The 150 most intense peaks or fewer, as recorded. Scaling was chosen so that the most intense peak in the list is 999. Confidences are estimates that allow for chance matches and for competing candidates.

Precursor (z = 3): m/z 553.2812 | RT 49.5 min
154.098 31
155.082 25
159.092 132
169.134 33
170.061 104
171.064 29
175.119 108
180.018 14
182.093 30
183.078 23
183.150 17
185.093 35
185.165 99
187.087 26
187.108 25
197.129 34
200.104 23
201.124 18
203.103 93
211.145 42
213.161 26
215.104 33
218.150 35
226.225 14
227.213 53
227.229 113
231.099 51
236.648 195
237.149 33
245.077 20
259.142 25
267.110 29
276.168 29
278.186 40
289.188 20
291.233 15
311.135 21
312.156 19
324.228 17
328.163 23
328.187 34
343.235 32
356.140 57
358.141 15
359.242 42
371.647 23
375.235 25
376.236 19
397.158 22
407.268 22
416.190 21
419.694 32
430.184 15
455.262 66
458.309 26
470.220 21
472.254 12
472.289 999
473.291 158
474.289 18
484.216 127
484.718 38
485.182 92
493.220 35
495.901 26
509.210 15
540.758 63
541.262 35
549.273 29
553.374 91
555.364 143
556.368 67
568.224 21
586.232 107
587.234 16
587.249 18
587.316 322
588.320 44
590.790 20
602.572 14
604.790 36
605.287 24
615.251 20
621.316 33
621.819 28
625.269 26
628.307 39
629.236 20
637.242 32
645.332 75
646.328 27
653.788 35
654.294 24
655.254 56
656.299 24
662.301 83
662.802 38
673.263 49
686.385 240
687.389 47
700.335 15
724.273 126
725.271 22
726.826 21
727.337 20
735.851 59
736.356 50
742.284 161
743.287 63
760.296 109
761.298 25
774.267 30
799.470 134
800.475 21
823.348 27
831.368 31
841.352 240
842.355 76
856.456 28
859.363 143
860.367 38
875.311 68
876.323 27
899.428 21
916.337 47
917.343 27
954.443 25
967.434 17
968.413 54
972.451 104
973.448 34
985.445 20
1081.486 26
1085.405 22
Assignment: SMHETSSVLVDPVTR (0.99)
Precursor error: +4.6 ppm | Matched intensity: 58% | Bonds covered: 12 of 14 | From protein: Filamin-A isoform X1 (flna, A0A8M3AYA1) | Location: 2432-2446 | Peptide ends: one end was not made by the enzyme
Fragment assignments: 169.13 = int. PV-CO; 175.12 = y1; 185.17 = int. VL-CO; 187.11 = int. SV; 197.13 = int. PV; 201.12 = int. VT; 203.10 = int. ET-CO; 213.16 = int. VL; 215.10 = int. VD; 231.10 = int. ET; 236.65 = y4^2; 237.15 = y4^2 iso1; 259.14 = y2-NH3; 267.11 = int. HE; 276.17 = y2; 312.16 = int. VDP; 328.19 = int. LVD; 356.14 = b3; 371.65 = b7-H2O^2; 375.24 = y3; 430.18 = b8^2; 455.26 = y4-NH3; 472.29 = y4; 473.29 = y4 iso1; 485.18 = b4; 568.22 = b5-H2O; 586.23 = b5; 587.23 = b5 iso1; 587.32 = y5; 588.32 = y5 iso1; 655.25 = b6-H2O; 673.26 = b6; 686.39 = y6; 687.39 = y6 iso1; 742.28 = b7-H2O; 743.29 = b7-H2O iso1; 760.30 = b7; 761.30 = b7 iso1; 799.47 = y7; 800.48 = y7 iso1; 831.37 = a8; 841.35 = b8-H2O; 842.36 = b8-H2O iso1; 859.36 = b8; 860.37 = b8 iso1; 954.44 = b9-H2O; 972.45 = b9; 973.45 = b9 iso1

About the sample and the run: The sample under study is from Danio rerio. Proteolysis was carried out with trypsin. Precursors were fragmented using HCD.